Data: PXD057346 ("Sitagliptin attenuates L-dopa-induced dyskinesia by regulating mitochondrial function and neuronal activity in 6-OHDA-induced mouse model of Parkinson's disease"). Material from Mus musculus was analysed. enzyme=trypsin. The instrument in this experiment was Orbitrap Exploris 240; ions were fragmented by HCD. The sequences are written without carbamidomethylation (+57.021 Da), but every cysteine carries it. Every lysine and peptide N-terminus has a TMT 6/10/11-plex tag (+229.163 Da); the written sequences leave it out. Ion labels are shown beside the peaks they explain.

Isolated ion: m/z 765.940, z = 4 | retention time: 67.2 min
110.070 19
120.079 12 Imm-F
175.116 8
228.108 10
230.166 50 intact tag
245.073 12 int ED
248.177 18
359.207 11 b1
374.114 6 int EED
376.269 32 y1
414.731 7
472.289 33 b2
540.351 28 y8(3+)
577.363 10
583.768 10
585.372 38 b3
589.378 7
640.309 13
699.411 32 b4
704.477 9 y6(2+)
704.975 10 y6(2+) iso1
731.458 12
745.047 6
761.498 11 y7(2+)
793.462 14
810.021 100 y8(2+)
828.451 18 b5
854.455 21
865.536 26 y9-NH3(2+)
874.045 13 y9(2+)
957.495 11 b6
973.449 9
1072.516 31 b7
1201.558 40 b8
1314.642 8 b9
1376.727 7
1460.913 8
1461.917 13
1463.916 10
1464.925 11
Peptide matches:
1. EILNEEDEIQPNGKIFKK (prob. 99%)
Mods: only the fixed ones; Theoretical neutral mass: 3059.7678 Da; Explained intensity: 71%; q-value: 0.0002; Stretches of unproven order: G13-K17